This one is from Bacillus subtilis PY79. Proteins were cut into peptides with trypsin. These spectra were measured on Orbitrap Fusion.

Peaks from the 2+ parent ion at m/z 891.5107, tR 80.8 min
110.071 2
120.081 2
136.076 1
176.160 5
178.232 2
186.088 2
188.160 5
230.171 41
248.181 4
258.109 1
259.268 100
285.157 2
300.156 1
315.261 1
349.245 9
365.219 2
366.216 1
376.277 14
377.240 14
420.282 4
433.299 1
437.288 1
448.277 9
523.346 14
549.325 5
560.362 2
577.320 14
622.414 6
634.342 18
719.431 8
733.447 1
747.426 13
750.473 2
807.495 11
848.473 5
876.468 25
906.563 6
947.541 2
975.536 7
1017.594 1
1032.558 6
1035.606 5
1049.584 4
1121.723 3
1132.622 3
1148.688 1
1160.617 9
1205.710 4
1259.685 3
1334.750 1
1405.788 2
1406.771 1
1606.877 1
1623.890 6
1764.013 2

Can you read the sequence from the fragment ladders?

The neutral mass of the precursor (m/z 891.5107, 2+) is 1781.007 Da.

The y series goes from the C-terminus, and its starting value is water plus a proton (19.018):
y1 376.277: +357.259 = K(+229.16)
y2 523.346: +147.069 = F
y3 622.414: +99.068 = V
y4 750.473: +128.059 = Q
y5 807.495: +57.022 = G
y6 906.563: +99.068 = V
y7 1035.606: +129.043 = E
y8 1148.688: +113.082 = L/I
y9 1205.710: +57.022 = G
y10 1334.750: +129.040 = E
y11 1405.788: +71.038 = A
From the end of the y ladder to the whole peptide (MH+): 376.23 = F with the terminal +229.16

b series from the N-terminal end, starting value H+ (1.007):
b1 377.240: +376.233 = F with the terminal +229.16
b2 448.277: +71.037 = A
b3 577.320: +129.043 = E
b4 634.342: +57.022 = G
b5 747.426: +113.084 = L/I
b6 876.468: +129.042 = E
b7 975.536: +99.068 = V
b8 1032.558: +57.022 = G
b9 1160.617: +128.059 = Q
b10 1259.685: +99.068 = V
Step from the final b ion to the whole peptide (MH+ - H2O): 504.32 = a gap consistent with F + K(+229.16)

The sequence assigned to this spectrum is (+229.16)-FAEGIEVGQVFK(+229.16), and its computed mass is 1781.013 Da. The ladders do not distinguish L from I.

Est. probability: 99%
Peak labels: F immonium 120.08, GQ internal 186.09, cleaved tag 230.17, AEG internal 258.11, VGQ internal 285.16, EGI internal 300.16, a1 349.25, y1 376.28, b1 377.24, a2 420.28, b2 448.28, y2 523.35, a3 549.33, b3 577.32, y3 622.41, b4 634.34, a5 719.43, y4-NH3 733.45, b5 747.43, y4 750.47, y5 807.50, a6 848.47, b6 876.47, y6 906.56, a7 947.54, b7 975.54, y7-H2O 1017.59, b8 1032.56, y7 1035.61, a9 1132.62, y8 1148.69, b9 1160.62, y9 1205.71, b10 1259.69, y10 1334.75, y11 1405.79